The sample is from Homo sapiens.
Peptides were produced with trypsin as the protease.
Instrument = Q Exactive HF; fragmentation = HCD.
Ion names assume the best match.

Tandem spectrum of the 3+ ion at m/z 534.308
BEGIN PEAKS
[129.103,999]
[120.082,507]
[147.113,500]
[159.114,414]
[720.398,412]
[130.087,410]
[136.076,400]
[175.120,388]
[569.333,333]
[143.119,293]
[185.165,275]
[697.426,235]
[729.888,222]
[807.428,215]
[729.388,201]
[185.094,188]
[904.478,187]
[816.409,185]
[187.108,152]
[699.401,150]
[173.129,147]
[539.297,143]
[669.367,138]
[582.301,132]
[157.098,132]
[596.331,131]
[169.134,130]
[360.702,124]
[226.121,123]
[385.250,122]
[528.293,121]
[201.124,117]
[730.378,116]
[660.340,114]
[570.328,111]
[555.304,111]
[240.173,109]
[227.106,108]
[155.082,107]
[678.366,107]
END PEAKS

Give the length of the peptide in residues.
The peptide is 14 residues long.

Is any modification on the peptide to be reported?
Yes, list methylation on K1.

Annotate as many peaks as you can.
120.082  Imm-F
129.103  y1-H2O
130.087  y1-NH3
147.113  y1
240.173  b2
360.702  y6^2
528.293  precursor-H2O^3
569.333  b5
669.367  b12-H2O^2
678.366  b12^2
697.426  b6
720.398  y6
729.888  y13^2
807.428  y7
904.478  y8

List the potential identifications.
K(me)PTLDKPSPETFVK
Reliability: 0.90

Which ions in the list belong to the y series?
y1, y6, y7, y8 and y13.

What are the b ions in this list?
b2, b5, b6 and b12.

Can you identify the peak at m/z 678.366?
At m/z 678.366 the ion is b12^2, which denotes the first 12 residues (KPTLDKPSPETF), charge 2+.

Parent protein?
Very-long-chain 3-oxoacyl-CoA reductase (HSD17B12, Q53GQ0), residues 244 to 257.